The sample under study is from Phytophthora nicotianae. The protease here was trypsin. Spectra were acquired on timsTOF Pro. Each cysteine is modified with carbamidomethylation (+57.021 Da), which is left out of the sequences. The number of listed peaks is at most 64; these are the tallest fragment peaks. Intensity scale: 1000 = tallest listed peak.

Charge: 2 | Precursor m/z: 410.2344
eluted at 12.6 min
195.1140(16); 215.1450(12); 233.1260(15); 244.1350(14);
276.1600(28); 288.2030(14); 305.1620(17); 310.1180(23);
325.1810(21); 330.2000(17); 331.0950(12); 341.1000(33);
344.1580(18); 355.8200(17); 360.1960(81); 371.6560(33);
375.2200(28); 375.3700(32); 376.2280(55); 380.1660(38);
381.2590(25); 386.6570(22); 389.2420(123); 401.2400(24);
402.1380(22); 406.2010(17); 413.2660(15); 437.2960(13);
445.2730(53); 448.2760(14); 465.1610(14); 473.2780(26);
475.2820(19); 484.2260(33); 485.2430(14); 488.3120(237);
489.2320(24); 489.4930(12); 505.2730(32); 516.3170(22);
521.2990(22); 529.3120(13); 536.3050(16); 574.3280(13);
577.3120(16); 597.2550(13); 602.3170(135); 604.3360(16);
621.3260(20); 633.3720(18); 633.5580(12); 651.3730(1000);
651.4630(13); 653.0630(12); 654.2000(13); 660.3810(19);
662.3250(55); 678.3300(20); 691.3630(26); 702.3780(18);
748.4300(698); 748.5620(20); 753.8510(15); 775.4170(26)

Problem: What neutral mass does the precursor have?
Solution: 818.454 Da, the result of (m/z minus 1.00728) times 2.

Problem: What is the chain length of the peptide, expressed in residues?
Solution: It contains 7 residues.

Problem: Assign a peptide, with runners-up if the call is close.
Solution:
#1 APYVLEK (very strong)

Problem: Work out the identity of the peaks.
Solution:
* 276.1600 = y2
* 360.1960 = int. PYV
* 376.2280 = int. YVL
* 389.2420 = y3
* 473.2780 = int. PYVL
* 488.3120 = y4
* 505.2730 = int. YVLE
* 633.3720 = y5-H2O
* 651.3730 = y5
* 748.4300 = y6

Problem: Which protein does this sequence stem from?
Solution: AP complex subunit beta (L914_07843, W2NHN8), residues 527 to 533; number of other genes with the same peptide: 3.

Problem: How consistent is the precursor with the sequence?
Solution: The m/z calculates to 410.2342, so the error is +0.5 ppm.

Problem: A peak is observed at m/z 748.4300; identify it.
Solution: The signal at m/z 748.4300 corresponds to y6, namely the last 6 residues (PYVLEK), charge 1+.

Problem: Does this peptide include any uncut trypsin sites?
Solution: None were missed.